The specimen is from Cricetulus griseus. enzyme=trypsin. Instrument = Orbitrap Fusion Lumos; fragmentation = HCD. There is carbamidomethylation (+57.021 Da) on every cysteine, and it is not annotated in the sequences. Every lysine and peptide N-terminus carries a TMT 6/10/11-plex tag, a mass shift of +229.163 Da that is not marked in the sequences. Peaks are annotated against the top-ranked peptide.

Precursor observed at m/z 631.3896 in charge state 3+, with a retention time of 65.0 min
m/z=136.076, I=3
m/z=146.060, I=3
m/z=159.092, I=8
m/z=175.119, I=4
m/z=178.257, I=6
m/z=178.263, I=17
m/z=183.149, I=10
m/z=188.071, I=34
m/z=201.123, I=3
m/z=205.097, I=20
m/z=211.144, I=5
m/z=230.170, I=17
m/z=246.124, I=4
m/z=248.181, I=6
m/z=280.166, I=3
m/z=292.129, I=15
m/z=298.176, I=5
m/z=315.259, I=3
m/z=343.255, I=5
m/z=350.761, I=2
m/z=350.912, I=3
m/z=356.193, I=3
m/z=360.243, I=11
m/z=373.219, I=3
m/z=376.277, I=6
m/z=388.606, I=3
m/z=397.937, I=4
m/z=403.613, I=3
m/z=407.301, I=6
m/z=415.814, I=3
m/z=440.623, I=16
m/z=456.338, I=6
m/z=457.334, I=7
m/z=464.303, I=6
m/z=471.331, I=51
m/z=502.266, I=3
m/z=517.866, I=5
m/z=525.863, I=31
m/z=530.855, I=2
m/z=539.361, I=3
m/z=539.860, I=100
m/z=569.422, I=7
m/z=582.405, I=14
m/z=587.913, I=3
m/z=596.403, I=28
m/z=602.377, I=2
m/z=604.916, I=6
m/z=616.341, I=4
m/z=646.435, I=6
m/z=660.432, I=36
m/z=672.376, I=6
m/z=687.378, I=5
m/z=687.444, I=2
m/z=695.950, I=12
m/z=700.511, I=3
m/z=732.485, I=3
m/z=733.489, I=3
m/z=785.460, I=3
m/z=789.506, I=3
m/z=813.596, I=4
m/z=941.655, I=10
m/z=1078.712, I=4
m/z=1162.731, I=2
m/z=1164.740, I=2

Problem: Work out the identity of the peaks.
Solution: 159.09: imm W, 183.15: int(PL-CO), 201.12: int(LS), 205.10: y1, 211.14: int(PL), 230.17: whole tag, 280.17: int(PLS-H2O), 292.13: y2, 298.18: int(PLS), 315.26: a1, 343.26: b1, 350.76: b2++, 407.30: b3++, 471.33: b4++, 502.27: y4, 530.86: b5-H2O++, 539.86: b5++, 596.40: b6++, 660.43: b7++, 695.95: b8++, 700.51: b2, 813.60: b3, 941.66: b4, 1078.71: b5

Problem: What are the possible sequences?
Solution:
* LKLQHIQAPLSW (0.99)

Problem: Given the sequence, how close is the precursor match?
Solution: Error +1.1 ppm vs. calculated m/z 631.3889.